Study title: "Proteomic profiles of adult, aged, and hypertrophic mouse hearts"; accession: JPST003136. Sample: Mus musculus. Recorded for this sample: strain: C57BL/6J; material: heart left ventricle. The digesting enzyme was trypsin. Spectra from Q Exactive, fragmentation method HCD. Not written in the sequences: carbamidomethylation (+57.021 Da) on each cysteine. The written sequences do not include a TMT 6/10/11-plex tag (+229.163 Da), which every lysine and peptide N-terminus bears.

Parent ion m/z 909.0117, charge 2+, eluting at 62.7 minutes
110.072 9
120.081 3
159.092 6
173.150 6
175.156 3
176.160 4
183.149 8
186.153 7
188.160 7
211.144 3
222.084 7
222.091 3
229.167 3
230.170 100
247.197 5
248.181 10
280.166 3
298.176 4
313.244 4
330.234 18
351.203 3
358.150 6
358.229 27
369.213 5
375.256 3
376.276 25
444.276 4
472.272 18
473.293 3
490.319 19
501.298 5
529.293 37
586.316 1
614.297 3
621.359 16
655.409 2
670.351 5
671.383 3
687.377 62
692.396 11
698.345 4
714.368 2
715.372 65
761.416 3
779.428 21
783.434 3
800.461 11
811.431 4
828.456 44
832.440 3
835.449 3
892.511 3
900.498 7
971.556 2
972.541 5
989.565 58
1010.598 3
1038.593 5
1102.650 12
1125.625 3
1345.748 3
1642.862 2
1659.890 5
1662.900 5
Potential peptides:
  QNGWLPISAMNK (prob. 99%)
PTMs: only the fixed ones | Formula: C76[13C]8H135N19[15N]2O21S | Precursor mass error: +1.0 ppm | Backbone bonds with an ion: 11 of 11 | Protein's organism: Mus musculus | Stretches of unproven order: none
What each peak is:
* 159.09 = Imm-W
* 183.15 = internal LP-28
* 211.14 = internal LP
* 230.17 = tag ion
* 280.17 = internal PIS-18
* 298.18 = internal PIS
* 330.23 = a1
* 358.15 = internal NGW
* 358.23 = b1
* 369.21 = internal PISA
* 376.28 = y1
* 444.28 = a2
* 472.27 = b2
* 473.29 = y2-17
* 490.32 = y2
* 501.30 = a3
* 529.29 = b3
* 614.30 = internal PISAMN
* 621.36 = y3
* 687.38 = a4
* 692.40 = y4
* 698.35 = b4-17
* 715.37 = b4
* 761.42 = y5-18
* 779.43 = y5
* 800.46 = a5
* 811.43 = b5-17
* 828.46 = b5
* 892.51 = y6
* 900.50 = precursor-17^2
* 971.56 = y7-18
* 972.54 = y7-17
* 989.57 = y7
* 1010.60 = a7
* 1038.59 = b7
* 1102.65 = y8
* 1125.63 = b8
* 1345.75 = y10